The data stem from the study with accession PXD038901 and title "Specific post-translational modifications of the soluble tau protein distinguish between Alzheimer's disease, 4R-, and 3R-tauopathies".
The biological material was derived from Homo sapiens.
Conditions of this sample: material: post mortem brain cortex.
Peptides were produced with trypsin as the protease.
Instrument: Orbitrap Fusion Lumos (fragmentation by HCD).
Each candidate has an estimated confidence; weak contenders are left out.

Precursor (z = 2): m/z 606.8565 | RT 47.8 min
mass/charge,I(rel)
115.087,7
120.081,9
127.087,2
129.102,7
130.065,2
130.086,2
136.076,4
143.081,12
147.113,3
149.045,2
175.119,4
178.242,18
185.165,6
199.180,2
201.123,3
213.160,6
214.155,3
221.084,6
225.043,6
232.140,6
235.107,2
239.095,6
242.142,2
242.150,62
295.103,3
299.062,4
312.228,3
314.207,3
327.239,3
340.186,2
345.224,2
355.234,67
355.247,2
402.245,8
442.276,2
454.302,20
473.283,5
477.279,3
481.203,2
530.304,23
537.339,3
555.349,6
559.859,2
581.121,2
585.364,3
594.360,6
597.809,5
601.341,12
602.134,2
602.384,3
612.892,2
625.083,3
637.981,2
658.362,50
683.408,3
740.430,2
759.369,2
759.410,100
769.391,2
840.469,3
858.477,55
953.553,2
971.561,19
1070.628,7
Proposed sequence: [Carbamyl]-VVLVTGAGAGLGR (confidence 0.90)
Modifications: carbamylation on the N-terminus | Calculated monoisotopic mass: 1211.6986 Da | Precursor error: -0.1 ppm | Share of listed intensity explained: 82% | Bond coverage: 12 of 12 | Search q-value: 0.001 | From protein: Peroxisomal multifunctional enzyme type 2 (HSD17B4, P51659) | Protein positions: 11-23 | Taxon: Homo sapiens
Labelled peaks: 115.087 (a1), 143.081 (b1), 175.119 (y1), 185.165 (int(VL-CO)), 201.123 (int(VT)), 213.160 (int(VL)), 214.155 (a2), 232.140 (y2), 242.150 (b2), 312.228 (int(VLV)), 314.207 (int(LVT)), 327.239 (a3), 345.224 (y3), 355.234 (b3), 402.245 (y4), 454.302 (b4), 473.283 (y5), 477.279 (y11-H2O^2+), 530.304 (y6), 537.339 (b5-H2O), 555.349 (b5), 594.360 (b6-H2O), 601.341 (y7), 658.362 (y8), 683.408 (b7), 740.430 (b8), 759.410 (y9), 840.469 (y10-H2O), 858.477 (y10), 953.553 (y11-H2O), 971.561 (y11), 1070.628 (y12)